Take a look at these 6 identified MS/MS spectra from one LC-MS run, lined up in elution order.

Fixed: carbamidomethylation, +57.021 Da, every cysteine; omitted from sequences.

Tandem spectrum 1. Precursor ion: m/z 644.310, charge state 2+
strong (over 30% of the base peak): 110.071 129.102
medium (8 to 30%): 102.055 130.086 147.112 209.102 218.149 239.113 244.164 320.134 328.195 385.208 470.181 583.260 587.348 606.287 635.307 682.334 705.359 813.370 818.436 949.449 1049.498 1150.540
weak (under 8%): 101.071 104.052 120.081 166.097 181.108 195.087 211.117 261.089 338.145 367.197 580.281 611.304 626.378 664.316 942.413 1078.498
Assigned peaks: 147.112 (y1), 218.149 (y2), 606.287 (y5), 705.359 (y6), 818.436 (y7), 1049.498 (y9), 1150.540 (y10), 239.113 (b2), 470.181 (b4), 583.260 (b5), 682.334 (b6), 813.370 (b7), 942.413 (b8), 129.102 (y1-H2O), 130.086 (y1-NH3), 328.195 (y3-H2O), 664.316 (b6-H2O), 211.117 (a2), 635.307 (precursor-H2O(2+)), 261.089 (int(ME)), 101.071 (immonium Q), 102.055 (immonium E), 104.052 (immonium M), 110.071 (immonium H)
Top hit: HTCAIVMEQAK [0.99]
Monoisotopic mass: 1286.6111 Da; Matched intensity: 74%; Cleavages seen: 9 of 10; Stretches of unproven order: C3-A4

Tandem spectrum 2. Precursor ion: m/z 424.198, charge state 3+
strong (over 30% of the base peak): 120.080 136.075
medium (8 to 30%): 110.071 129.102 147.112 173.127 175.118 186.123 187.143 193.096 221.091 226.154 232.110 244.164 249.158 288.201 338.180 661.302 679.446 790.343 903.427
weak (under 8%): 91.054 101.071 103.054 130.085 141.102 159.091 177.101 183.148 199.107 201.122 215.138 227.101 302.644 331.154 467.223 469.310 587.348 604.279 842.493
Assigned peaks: 175.118 (y1), 338.180 (y2), 467.223 (y3), 604.279 (y4), 302.644 (y4(2+)), 661.302 (y5), 331.154 (y5(2+)), 790.343 (y6), 903.427 (y7), 177.101 (a2), 193.096 (int(GY-CO)), 221.091 (int(GY)), 110.071 (immonium H), 120.080 (immonium F), 136.075 (immonium Y)
Top hit: FGYLEGHEYR [0.99]
Monoisotopic mass: 1269.5778 Da; Matched intensity: 57%; Cleavages seen: 7 of 9; Stretches of unproven order: F1-Y3

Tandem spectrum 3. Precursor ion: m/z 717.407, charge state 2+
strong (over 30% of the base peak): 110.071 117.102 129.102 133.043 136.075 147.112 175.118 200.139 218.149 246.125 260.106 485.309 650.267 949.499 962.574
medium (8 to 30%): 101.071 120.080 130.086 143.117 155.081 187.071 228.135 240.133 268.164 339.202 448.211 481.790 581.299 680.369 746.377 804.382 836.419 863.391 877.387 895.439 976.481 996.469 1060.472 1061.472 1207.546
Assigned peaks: 147.112 (y1), 218.149 (y2), 485.309 (y5), 962.574 (y9), 481.790 (y9(2+)), 187.071 (b2), 836.419 (b8), 949.499 (b9), 129.102 (y1-H2O), 130.086 (y1-NH3), 200.139 (y2-H2O), 268.164 (int(LPG)), 339.202 (int(PGIA)), 101.071 (immonium Q), 110.071 (immonium H)
Top hit: EGVSVHQVLPGIAK [0.90]
Monoisotopic mass: 1432.8038 Da; Matched intensity: 47%; Cleavages seen: 6 of 13; Taxon: Mytilus edulis; Stretches of unproven order: E1-G2, V3-V5, H6-V8, P10-I12

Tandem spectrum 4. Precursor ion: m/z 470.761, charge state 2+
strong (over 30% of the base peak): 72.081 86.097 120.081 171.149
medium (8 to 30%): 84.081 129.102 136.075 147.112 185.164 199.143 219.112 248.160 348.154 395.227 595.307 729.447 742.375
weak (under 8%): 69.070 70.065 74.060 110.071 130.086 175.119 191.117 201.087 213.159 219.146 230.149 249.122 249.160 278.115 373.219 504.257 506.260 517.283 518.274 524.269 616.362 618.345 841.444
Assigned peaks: 147.112 (y1), 248.160 (y2), 395.227 (y3), 524.269 (y4), 595.307 (y5), 742.375 (y6), 841.444 (y7), 199.143 (b2), 129.102 (y1-H2O), 130.086 (y1-NH3), 230.149 (y2-H2O), 506.260 (y4-H2O), 171.149 (a2), 191.117 (int(FA-CO)), 201.087 (int(AE)), 219.112 (int(FA)), 249.122 (int(FT)), 348.154 (int(FAE)), 72.081 (immonium V), 74.060 (immonium T), 84.081 (immonium K-NH3), 120.081 (immonium F)
Top hit: VVFAEFTK [0.99]
Monoisotopic mass: 939.5066 Da; Matched intensity: 71%; Cleavages seen: 7 of 7; Stretches of unproven order: none

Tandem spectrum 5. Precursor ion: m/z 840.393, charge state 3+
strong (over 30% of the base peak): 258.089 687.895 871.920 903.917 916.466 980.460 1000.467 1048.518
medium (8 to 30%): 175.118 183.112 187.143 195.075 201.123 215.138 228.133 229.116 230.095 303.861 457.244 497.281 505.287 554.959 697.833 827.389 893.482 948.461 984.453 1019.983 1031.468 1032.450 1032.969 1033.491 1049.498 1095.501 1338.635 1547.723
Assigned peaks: 175.118 (y1), 980.460 (y9), 1095.501 (y10), 697.833 (y13(2+)), 903.917 (y17(2+)), 1032.450 (y19(2+)), 229.116 (b2), 457.244 (y5-H2O), 871.920 (y17-CH4SO(2+)), 1000.467 (y19-CH4SO(2+)), 201.123 (a2)
Top hit: IDINPCPVSEGNKDPNM[Oxidation]FAGTAR [0.90]
Monoisotopic mass: 2518.1581 Da; Matched intensity: 36%; Cleavages seen: 7 of 22; Taxon: Mytilus edulis; Stretches of unproven order: I1-D2, I3-N4, P5-C6, P7-E10, G11-K13, P15-A22

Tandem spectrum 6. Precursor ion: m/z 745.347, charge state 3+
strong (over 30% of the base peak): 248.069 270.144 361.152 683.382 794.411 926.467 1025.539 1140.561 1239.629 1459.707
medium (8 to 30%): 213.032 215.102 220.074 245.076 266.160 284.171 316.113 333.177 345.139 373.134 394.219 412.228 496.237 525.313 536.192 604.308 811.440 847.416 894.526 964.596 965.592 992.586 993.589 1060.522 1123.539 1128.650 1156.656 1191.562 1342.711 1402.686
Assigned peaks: 284.171 (y2), 412.228 (y3), 525.313 (y4), 683.382 (y6), 811.440 (y7), 926.467 (y8), 1025.539 (y9), 1140.561 (y10), 1239.629 (y11), 1402.686 (y12), 1459.707 (y13), 248.069 (b2), 361.152 (b3), 266.160 (y2-H2O), 394.219 (y3-H2O), 794.411 (y7-NH3), 1123.539 (y10-NH3), 220.074 (a2), 215.102 (int(VD)), 245.076 (int(DE)), 316.113 (int(DEA)), 373.134 (int(DEAG))
Top hit: SCLVDEAGYVDVDQGTLQHK [0.99]
Monoisotopic mass: 2233.0321 Da; Matched intensity: 67%; Cleavages seen: 13 of 19; Taxon: Mytilus edulis; Stretches of unproven order: S1-C2, V4-A7, G15-T16, H19-K20

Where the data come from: Sample organism: Mytilus edulis. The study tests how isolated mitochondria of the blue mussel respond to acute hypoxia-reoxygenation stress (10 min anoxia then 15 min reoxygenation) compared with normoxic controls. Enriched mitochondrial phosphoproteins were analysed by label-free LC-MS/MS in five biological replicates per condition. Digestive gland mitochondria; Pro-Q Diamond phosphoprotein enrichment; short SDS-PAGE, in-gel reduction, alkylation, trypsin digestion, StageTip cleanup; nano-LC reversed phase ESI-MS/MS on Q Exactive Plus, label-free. Experimental condition: material: digestive gland mitochondria; extract: phosphoprotein enrichment; treatment: normoxic control. The protein sample was treated with trypsin for digestion.